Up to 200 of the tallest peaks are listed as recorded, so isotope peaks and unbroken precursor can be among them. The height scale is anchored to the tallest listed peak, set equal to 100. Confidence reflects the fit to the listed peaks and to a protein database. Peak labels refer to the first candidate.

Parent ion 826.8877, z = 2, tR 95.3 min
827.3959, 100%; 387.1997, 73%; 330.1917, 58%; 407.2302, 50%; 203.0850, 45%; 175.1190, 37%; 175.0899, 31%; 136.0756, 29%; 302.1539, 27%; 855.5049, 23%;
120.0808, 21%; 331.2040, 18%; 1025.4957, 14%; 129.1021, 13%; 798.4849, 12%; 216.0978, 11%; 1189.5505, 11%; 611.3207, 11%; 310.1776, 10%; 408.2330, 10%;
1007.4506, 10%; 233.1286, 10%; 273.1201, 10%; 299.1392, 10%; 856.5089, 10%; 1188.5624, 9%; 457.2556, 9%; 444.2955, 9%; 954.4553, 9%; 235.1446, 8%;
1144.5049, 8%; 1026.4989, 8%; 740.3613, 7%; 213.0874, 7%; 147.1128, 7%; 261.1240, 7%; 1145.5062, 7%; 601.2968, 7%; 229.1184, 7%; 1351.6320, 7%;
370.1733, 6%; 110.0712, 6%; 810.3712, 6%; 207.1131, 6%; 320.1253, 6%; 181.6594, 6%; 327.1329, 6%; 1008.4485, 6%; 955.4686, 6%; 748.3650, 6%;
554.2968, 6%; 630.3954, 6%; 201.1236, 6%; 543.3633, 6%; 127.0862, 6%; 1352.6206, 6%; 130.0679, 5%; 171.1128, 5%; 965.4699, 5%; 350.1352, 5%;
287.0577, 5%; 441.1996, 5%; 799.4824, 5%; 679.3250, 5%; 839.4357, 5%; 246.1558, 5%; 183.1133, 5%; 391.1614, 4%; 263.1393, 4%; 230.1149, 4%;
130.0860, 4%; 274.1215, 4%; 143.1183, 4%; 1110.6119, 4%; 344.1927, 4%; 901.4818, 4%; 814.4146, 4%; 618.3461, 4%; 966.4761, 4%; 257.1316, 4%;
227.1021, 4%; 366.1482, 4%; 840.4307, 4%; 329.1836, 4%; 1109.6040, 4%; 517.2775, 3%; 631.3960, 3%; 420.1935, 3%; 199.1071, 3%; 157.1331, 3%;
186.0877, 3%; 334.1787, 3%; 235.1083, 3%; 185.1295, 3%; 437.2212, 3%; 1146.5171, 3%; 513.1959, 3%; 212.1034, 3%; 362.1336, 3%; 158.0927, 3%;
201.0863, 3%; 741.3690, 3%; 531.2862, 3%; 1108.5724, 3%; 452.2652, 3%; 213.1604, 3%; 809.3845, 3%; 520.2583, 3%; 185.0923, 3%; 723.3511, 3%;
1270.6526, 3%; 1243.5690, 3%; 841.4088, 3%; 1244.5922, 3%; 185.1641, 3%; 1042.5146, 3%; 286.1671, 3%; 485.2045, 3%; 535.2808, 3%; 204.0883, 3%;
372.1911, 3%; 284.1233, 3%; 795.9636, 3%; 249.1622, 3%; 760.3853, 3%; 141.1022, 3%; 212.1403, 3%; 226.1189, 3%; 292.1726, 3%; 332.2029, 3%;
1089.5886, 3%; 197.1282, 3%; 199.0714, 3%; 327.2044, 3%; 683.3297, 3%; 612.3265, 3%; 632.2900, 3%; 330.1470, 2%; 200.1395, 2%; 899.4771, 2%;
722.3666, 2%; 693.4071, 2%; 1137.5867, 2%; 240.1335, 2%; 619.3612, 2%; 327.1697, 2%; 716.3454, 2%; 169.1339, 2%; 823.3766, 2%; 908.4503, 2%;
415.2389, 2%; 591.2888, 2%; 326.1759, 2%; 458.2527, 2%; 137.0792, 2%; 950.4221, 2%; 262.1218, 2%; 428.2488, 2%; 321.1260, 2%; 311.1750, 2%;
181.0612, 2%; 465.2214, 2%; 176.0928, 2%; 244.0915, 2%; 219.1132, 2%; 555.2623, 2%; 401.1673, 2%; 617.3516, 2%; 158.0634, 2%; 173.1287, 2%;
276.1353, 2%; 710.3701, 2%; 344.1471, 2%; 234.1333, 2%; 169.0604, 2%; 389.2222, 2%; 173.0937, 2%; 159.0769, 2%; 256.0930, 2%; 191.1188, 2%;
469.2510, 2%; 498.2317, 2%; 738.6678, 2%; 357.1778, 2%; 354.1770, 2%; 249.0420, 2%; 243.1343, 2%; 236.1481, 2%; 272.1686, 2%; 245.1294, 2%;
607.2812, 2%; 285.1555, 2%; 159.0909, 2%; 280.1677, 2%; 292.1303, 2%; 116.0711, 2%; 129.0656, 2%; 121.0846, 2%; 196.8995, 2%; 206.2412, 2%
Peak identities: 147.1128 y(1), 310.1776 y(2), 407.2302 y(3), 554.2968 y(4), 611.3207 y(5), 740.3613 y(6), 839.4357 y(7), 954.4553 y(8), 1025.4957 y(9), 1188.5624 y(10), 1351.6320 y(11), 203.0850 b(2), 302.1539 b(3), 465.2214 b(4), 129.1021 y(1)-H2O, 130.0860 y(1)-NH3, 389.2222 y(3)-H2O, 175.0899 a(2), 437.2212 a(4), 334.1787 int AVY, 344.1471 int DVE, 350.1352 int YAD, 401.1673 int DVEG, 513.1959 int YYAD, 120.0808 imm. F, 136.0756 imm. Y, 121.0846 imm. F M+1, 137.0792 imm. Y M+1, 176.0928 a(2) M+1, 204.0883 b(2) M+1, 408.2330 y(3) M+1, 612.3265 y(5) M+1, 741.3690 y(6) M+1, 1026.4989 y(9) M+1
Call: MAVYYADVEGFPYK
Confidence: 99%
Mods: none
Theoretical neutral mass: 1651.7592 Da
Precursor mass error: +1.0 ppm
Matched intensity: 28%
Cleavages seen: 12 of 13
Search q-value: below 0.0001
From protein: ECF RNA polymerase sigma factor SigH (sigH, P9WGH9)
Observed mass: 1651.761 Da

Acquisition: Derived from Mycobacterium tuberculosis H37Rv. The digesting enzyme was trypsin. Note that the instrument was Orbitrap Eclipse.